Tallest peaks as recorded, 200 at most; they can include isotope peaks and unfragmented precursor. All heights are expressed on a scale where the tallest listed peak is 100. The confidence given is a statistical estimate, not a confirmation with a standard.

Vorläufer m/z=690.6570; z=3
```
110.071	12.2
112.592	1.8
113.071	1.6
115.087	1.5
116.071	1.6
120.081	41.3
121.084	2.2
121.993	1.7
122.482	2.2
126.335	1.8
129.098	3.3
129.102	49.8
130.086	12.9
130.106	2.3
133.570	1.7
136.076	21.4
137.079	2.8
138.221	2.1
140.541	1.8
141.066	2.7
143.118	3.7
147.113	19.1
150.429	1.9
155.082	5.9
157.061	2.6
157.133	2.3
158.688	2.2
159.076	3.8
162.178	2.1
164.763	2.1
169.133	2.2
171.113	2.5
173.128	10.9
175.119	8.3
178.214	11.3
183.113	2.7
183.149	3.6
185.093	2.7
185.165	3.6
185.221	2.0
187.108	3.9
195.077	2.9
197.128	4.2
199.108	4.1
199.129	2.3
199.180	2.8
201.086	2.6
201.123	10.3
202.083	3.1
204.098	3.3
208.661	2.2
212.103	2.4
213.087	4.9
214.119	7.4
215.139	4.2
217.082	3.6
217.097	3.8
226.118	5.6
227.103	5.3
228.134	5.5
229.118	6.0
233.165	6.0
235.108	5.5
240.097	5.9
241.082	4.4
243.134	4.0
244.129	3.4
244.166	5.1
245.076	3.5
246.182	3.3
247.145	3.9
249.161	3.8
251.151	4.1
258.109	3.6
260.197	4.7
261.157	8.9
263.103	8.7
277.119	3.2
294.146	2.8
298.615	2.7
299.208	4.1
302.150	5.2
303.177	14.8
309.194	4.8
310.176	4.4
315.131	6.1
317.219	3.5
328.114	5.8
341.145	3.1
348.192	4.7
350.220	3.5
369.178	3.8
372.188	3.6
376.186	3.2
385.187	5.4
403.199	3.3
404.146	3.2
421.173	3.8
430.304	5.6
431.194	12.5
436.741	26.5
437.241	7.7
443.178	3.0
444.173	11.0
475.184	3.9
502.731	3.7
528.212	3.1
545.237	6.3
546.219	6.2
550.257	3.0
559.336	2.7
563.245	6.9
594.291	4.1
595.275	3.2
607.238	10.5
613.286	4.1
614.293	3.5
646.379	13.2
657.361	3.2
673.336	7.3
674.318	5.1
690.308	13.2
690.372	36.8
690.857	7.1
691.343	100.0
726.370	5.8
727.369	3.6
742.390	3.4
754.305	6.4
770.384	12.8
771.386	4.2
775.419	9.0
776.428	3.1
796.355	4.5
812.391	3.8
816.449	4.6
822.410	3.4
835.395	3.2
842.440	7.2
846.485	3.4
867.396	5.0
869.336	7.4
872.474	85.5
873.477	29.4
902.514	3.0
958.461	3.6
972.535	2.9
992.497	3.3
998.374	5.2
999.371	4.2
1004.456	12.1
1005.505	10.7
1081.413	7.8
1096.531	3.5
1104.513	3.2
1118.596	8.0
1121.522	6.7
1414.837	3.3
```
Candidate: N(+0.98)AQEYFDETVPESELGIK (good)
Mods: deamidation on N1; Elemental formula: C91H136N20O35; Error: +0.7 ppm; Matched intensity: 37%
Assigned peaks: Imm-F 120.081; Imm-F isotope 121.084; y1-H2O 129.102; y1-NH3 130.086; y1-H2O isotope 130.106; Imm-Y 136.076; Imm-Y isotope 137.079; y1 147.113; a2 159.076; y2 260.197; y3-H2O 299.208; b3 315.131; y3 317.219; internal-QEY 421.173; y4 430.304; y8++ 436.741; y8++ isotope 437.241; internal-PESE 443.178; b4 444.173; b5 607.238; internal-PESELG 613.286; y6 646.379; b6 754.305; y7 775.419; y7 isotope 776.428; b7 869.336; y8 872.474; y8 isotope 873.477; b8 998.374; b8 isotope 999.371; b9-H2O 1081.413

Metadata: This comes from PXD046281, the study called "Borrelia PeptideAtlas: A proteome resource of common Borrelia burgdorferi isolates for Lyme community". The material is from Borreliella burgdorferi. The sample: run type: fraction series; strain: B31-5A4; extract: total proteome, high pH reversed-phase fractionation; fraction: fraction 9.